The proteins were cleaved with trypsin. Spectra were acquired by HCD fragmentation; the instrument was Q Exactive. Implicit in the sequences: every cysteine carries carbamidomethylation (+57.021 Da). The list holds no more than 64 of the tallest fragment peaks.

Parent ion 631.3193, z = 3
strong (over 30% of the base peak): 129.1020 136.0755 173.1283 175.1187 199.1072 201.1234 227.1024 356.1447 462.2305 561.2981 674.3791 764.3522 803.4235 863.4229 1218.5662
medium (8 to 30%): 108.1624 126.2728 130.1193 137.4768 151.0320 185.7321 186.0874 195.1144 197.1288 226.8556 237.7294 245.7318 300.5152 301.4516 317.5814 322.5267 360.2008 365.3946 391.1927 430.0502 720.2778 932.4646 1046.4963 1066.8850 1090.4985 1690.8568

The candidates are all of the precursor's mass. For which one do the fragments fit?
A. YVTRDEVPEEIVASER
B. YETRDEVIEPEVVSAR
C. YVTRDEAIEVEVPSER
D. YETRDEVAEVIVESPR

The peptide is YVTRDEVPEEIVASER (A). The number of matched b and y ions is 10 for A, 1 for B, 3 for C and 1 for D.

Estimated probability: 0.99
Fragment ions: imm(Y) (136.0755) | internal-VT-CO (173.1283) | y1 (175.1187) | internal-VP (197.1288) | internal-PE-CO (199.1072) | internal-VT (201.1234) | internal-PE (227.1024) | internal-PEE (356.1447) | y3 (391.1927) | y4 (462.2305) | y5 (561.2981) | y6 (674.3791) | b6 (764.3522) | y7 (803.4235) | b7 (863.4229) | y8 (932.4646) | b10 (1218.5662)